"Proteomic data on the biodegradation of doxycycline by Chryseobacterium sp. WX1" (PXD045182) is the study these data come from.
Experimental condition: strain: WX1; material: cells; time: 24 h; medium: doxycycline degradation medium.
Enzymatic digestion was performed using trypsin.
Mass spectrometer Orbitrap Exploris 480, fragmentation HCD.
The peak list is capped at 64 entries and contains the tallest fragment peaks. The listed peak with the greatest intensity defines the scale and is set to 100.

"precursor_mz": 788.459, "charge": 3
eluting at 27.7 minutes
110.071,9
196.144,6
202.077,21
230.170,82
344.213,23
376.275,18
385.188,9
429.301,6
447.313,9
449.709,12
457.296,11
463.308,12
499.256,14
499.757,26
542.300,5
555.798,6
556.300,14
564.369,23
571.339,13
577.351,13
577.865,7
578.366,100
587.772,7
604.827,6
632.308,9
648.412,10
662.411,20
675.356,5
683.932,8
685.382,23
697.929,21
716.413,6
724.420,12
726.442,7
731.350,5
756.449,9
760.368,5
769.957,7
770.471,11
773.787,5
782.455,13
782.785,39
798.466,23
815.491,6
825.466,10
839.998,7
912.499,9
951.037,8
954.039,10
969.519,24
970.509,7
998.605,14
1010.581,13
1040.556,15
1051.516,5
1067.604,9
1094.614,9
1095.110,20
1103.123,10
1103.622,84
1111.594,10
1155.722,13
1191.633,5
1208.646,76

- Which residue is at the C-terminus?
  Lysine (K)

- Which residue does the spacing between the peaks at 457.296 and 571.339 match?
  The separation is 114.043, consistent with asparagine (N) at residue mass 114.043.

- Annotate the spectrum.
  y1 +K[+229.1629] = 376.28; y2 +S = 463.31; y3 +N = 577.35; y4 +F = 724.42; y5 +T = 825.47; y6 +S = 912.50; y7 +G = 969.52; y8 +A = 1040.56; y9 +A = 1111.59; y9(2+) = 556.30; y10 +P = 1208.65; y10(2+) = 604.83; y12(2+) +IK[+229.1629] = 840.00; y14(2+) +NN = 954.04; y15(2+) +L = 1010.58; b1 +[+229.1629]-N = 344.21; b2 +L = 457.30; b3 +N = 571.34; b4 +N = 685.38; b5 +I = 798.47; b6 +K[+229.1629] = 1155.72; b6(2+) = 578.37; b8(2+) +PA = 662.41; b9(2+) +A = 697.93; b10(2+) +G = 726.44; b11(2+) +S = 769.96; b14(2+) +TFN = 951.04; a2 = 429.30; a5 = 770.47; p-18(3+) = 782.46; p-17(3+) = 782.79; tag ion = 230.17

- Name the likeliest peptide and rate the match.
  [+229.1629]-NLNNIK[+229.1629]PAAGSTFNSK[+229.1629] (confidence 0.99)